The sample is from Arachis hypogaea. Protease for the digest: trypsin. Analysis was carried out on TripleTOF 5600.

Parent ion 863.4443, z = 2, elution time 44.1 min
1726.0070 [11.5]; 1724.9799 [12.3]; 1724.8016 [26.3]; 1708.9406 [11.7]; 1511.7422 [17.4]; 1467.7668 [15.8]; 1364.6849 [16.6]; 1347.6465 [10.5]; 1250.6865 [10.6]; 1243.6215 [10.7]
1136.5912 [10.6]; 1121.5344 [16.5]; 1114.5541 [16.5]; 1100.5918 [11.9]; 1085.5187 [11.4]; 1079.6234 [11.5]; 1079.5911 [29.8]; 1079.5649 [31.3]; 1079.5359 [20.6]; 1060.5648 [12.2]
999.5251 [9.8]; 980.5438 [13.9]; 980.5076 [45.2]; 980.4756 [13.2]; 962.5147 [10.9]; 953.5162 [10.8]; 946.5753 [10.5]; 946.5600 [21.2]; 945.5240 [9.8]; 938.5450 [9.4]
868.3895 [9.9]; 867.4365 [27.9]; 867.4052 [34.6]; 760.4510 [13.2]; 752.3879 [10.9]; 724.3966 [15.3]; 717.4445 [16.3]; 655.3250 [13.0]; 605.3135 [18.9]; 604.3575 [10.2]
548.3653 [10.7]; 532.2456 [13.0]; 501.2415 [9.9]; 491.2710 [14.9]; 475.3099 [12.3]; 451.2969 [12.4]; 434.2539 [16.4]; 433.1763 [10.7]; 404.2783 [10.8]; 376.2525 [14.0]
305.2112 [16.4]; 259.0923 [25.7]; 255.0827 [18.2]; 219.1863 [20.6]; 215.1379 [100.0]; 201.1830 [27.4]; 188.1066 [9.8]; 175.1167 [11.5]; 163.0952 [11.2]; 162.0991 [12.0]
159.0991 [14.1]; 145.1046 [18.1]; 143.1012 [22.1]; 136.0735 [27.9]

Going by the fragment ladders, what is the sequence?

The precursor sits at m/z 863.4443 with charge 2+, so the neutral mass is 1724.874 Da.

b ladder from the N-terminus, baseline proton = 1.007:
b1 434.2539: +433.2466 = E with the terminal +304.21
b2 491.2710: +57.0171 = G
b3 605.3135: +114.0425 = N
b4 752.3879: +147.0744 = F
b5 867.4052: +115.0173 = D
b6 980.5076: +113.1024 = L/I
b7 1079.5649: +99.0573 = V
b8 1136.5912: +57.0263 = G
b10 1364.6849: +228.0937 = a gap, perhaps D + L/I, or E + V, or M + P, or N + N
b11 1511.7422: +147.0573 = F
What is left from the last b ion to MH+ less water: 196.13 = a gap, perhaps P + V

Reading, N- to C-terminus: [iTRAQ8plex]-EGNFDLVG[gap 228.0937]F[gap 196.13] (unresolved stretches are given as masses). Leu and Ile weigh the same, so both are written L.

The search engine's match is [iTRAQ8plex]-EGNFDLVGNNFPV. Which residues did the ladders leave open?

228.0937 Da is NN, whose residues add up to 228.086.
196.13 Da is PV, whose residues add up to 196.121.
The peptide's calculated mass is 1724.868 Da.

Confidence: 0.99
Peak annotations: 215.1379: y2, 980.5076: b6, 867.4052: b5, 1079.5649: b7, 605.3135: b3, 1511.7422: b11, 1364.6849: b10, 434.2539: b1, 305.2112: tag ion, 724.3966: a4, 491.2710: b2, 752.3879: b4, 1136.5912: b8, 1347.6465: b10-NH3